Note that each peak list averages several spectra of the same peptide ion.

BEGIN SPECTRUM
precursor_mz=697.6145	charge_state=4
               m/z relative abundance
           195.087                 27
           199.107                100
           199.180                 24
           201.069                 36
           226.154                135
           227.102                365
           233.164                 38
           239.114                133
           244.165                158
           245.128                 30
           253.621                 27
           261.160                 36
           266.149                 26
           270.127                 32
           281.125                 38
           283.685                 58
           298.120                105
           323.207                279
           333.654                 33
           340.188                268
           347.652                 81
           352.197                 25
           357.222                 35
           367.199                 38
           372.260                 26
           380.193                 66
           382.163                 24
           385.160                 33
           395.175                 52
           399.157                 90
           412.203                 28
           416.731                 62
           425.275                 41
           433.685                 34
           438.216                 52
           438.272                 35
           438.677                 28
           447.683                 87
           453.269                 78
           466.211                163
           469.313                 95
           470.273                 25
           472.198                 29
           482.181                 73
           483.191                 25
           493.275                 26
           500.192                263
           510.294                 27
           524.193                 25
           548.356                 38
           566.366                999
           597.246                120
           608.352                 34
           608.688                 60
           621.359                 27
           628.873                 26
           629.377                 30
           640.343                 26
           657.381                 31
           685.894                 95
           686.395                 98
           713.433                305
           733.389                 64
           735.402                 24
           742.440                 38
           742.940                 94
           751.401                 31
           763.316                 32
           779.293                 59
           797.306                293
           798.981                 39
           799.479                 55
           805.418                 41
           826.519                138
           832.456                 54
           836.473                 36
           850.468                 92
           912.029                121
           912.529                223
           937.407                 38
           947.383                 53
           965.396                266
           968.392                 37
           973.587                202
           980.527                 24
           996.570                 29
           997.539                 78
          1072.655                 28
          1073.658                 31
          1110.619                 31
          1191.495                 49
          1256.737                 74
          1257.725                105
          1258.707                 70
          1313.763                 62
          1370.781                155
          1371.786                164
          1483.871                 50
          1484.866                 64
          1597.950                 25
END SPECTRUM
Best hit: THTC(cam)PPCPAPELLGGPSVFLFPPKPK 0.99
Share of listed intensity explained: 83%
Bonds covered: 20 of 25
Stretches of unproven order: T1-H2, T3-C4, P10-E11, P16-S17, P25-K26
Fragment assignments: y5 at 566.366, int(PE) at 227.102, y6 at 713.433, b7 at 797.306, int(PPK) at 323.207, int(PEL) at 340.188, b9 at 965.396, b4 at 500.192, y17++ 13C at 912.529, y8 at 973.587, y13 13C at 1371.786, int(PPCPA) at 466.211, y2 at 244.165, y13 at 1370.781, y7 at 826.519, y2-H2O at 226.154, b2 at 239.114, y17++ at 912.029, b5 at 597.246, int(PPC) at 298.120, y11 13C at 1257.725, int(PE-CO) at 199.107, y13++ 13C at 686.395, y4 at 469.313, y13++ at 685.894, b7++ at 399.157, b8++ at 447.683, b6++ at 347.652, int(PELL) at 453.269, y11 at 1256.737, b4-H2O at 482.181, y11 13C2 at 1258.707, y14 13C at 1484.866, y12 at 1313.763, y17+++ 13C at 608.688, b7-H2O at 779.293, y5++ at 283.685, y15++ 13C at 799.479, b9-H2O at 947.383, int(PPCP) at 395.175, y14 at 1483.871, b11 at 1191.495, y15++ at 798.981, int(FL-CO) at 233.164, y14++ at 742.440, a9 at 937.407, int(FL) at 261.160, int(PC) at 201.069, y6++ at 357.222, y17+++ at 608.352, y12++ at 657.381, y9 13C at 1073.658, int(FP) at 245.128, y11++ 13C at 629.377, a4 at 472.198, y9 at 1072.655, b8-H2O++ at 438.677, int(PELLG) at 510.294, int(PAPELL) at 621.359, y3 at 372.260, y11++ at 628.873, int(PAP) at 266.149, int(FPPK) at 470.273, b4-H2O 13C at 483.191

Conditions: Fragmentation was done with HCD.